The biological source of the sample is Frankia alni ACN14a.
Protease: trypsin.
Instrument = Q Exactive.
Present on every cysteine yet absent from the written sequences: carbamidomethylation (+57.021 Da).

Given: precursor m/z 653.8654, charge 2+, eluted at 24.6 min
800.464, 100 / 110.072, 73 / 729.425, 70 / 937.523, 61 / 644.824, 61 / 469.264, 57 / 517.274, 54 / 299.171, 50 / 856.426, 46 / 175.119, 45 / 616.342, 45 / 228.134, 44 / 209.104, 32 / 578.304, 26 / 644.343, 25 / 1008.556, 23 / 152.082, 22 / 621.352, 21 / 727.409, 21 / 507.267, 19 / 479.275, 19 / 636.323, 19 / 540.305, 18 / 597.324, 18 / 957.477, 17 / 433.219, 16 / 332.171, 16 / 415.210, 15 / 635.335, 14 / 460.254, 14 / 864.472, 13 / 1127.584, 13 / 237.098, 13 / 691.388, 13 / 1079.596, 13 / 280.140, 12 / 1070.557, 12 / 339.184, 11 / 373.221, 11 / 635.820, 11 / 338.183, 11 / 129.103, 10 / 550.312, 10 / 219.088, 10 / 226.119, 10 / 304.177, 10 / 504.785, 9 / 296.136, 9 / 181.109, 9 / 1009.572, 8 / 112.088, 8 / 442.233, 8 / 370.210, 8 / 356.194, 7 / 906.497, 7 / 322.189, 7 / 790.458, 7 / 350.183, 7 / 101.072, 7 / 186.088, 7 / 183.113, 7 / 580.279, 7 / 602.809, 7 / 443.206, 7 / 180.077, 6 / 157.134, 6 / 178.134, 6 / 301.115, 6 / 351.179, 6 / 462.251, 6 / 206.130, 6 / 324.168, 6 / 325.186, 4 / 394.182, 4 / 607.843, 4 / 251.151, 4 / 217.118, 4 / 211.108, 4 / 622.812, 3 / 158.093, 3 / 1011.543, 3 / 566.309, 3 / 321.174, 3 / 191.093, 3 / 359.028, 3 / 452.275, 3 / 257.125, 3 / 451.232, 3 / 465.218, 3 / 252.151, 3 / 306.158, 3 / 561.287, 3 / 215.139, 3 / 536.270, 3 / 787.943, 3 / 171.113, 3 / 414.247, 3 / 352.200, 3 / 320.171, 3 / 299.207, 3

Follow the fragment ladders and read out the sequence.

Converting the precursor at m/z 653.8654 (2+) to neutral mass gives 1305.716 Da.

y ladder from the C-terminus, baseline water + proton = 19.018:
y1 175.119: +156.101 = R
y3 373.221: +198.102 = tentatively P + T, order unknown
y4 460.254: +87.033 = S
y5 517.274: +57.020 = G
y6 616.342: +99.068 = V
y7 729.425: +113.083 = L/I
y8 800.464: +71.039 = A
y9 937.523: +137.059 = H
y10 1008.556: +71.033 = A
y11 1079.596: +71.040 = A
Mass difference, last y ion to MH+: 227.13 = tentatively A + R, or L/I + N, or Q + V, order unknown

b series | from N-terminus | start H+ (1.007):
b2 228.134: +227.127 = tentatively A + R, or L/I + N, or Q + V, order unknown
b3 299.171: +71.037 = A
b4 370.210: +71.039 = A
b5 507.267: +137.057 = H
b6 578.304: +71.037 = A
b7 691.388: +113.084 = L/I
b8 790.458: +99.070 = V

That gives <gap 227.127>AAHALVGS<gap 198.102>R; these steps do not settle the rest. Leu and Ile weigh the same, so both are written L.

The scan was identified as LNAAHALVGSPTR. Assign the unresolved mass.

LN accounts for the 227.127 gap (calc. 227.127).
PT accounts for the 198.102 gap (calc. 198.100).
Peptide mass: 1305.715 Da (calculated).

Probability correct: 99%
Labelled peaks: 110.07: immonium H, 112.09: immonium R-NH3, 158.09: y1-NH3, 175.12: y1, 181.11: int AH-CO, 186.09: int NA, 209.10: int AH, 211.11: b2-NH3, 228.13: b2, 257.13: int NAA, 280.14: int AAH, 299.17: b3, 322.19: int HAL, 351.18: int AAHA, 352.20: b4-H2O, 356.19: y3-NH3, 370.21: b4, 373.22: y3, 394.18: int NAAH, 460.25: y4, 469.26: y9²⁺, 479.28: a5, 504.79: y10²⁺, 507.27: b5, 517.27: y5, 540.31: y11²⁺, 550.31: a6, 578.30: b6, 597.32: y12²⁺, 616.34: y6, 691.39: b7, 729.43: y7, 790.46: b8, 800.46: y8, 937.52: y9, 1008.56: y10, 1079.60: y11
Looks chimeric with: GTHFHPGELVGR, 2+, precursor 653.84. Ions: 296.14: b3, 443.21: b4, 727.41: y7, 864.47: y8, 1011.54: y9